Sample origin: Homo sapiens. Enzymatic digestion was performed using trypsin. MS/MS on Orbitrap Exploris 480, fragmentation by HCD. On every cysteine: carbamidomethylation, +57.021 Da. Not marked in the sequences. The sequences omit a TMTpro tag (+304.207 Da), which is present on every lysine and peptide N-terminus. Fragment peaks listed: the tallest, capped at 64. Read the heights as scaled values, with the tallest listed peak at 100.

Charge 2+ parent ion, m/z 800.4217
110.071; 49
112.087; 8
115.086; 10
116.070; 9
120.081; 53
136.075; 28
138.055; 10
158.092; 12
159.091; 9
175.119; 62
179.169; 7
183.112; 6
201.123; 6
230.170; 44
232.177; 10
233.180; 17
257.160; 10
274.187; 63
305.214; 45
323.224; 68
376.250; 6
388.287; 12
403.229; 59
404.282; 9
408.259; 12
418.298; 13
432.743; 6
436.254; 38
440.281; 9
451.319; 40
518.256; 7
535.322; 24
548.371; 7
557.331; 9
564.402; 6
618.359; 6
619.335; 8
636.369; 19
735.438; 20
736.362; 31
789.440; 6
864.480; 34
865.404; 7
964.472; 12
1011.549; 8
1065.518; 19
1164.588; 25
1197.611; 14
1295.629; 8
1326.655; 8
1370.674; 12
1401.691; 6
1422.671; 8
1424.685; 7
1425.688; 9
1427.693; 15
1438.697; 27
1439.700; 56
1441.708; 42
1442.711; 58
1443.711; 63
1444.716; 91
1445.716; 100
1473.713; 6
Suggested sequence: MVTVEFADEVR 99%
Elemental formula: C64[13C]7H115N15[15N]2O22S
Precursor mass error: -0.6 ppm
Share of listed intensity explained: 40%
Cleavages seen: 10 of 10
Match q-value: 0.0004
Precursor neutral mass: 1598.829 Da
Annotation:
* 112.09 = immonium R-NH3
* 120.08 = immonium F
* 158.09 = y1-NH3
* 175.12 = y1
* 257.16 = y2-NH3
* 274.19 = y2
* 305.21 = intact tag
* 403.23 = y3
* 408.26 = a1
* 436.25 = b1
* 518.26 = y4
* 535.32 = b2
* 618.36 = b3-H2O
* 636.37 = b3
* 735.44 = b4
* 736.36 = y6
* 864.48 = b5
* 865.40 = y7
* 964.47 = y8
* 1011.55 = b6
* 1065.52 = y9
* 1164.59 = y10
* 1197.61 = b8
* 1326.66 = b9